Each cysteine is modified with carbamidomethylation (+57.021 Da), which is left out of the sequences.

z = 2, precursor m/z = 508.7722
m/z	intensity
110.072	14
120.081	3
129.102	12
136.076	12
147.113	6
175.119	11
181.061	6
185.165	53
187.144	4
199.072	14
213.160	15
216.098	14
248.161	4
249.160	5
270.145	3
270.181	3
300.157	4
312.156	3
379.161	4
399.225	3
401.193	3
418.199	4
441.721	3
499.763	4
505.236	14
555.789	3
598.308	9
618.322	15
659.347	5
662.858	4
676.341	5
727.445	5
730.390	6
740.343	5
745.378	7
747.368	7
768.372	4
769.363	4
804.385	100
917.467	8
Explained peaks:
m/z 175.119: y1 +R
m/z 505.236: y5
m/z 618.322: y6 +L
m/z 747.368: y7 +E
m/z 804.385: y8 +G
m/z 917.467: y9 +I
m/z 213.160: b2 +VI
m/z 270.181: b3 +G
m/z 399.225: b4 +E
m/z 185.165: a2
m/z 499.763: p-H2O++
m/z 300.157: int(IGE)
Peptide: VIGELSGGER (confidence 99%)
Chemical formula: C42H73N13O16; Calculated monoisotopic mass: 1015.5298 Da; Bonds covered: 6 of 9; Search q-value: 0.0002; Source protein: Energy-dependent translational throttle protein EttA (ettA, Q9KU31); Position in protein: 441-450; Organism: Vibrio cholerae; Measured neutral mass: 1015.530 Da

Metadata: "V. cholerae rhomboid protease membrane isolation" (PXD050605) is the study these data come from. Taxonomy: Vibrio cholerae O1 biovar El Tor str. N16961. Sample details: strain: N16961; material: membrane fraction; fraction: gel band 10. Peptides were produced with trypsin as the protease. MS used: Orbitrap Fusion Lumos.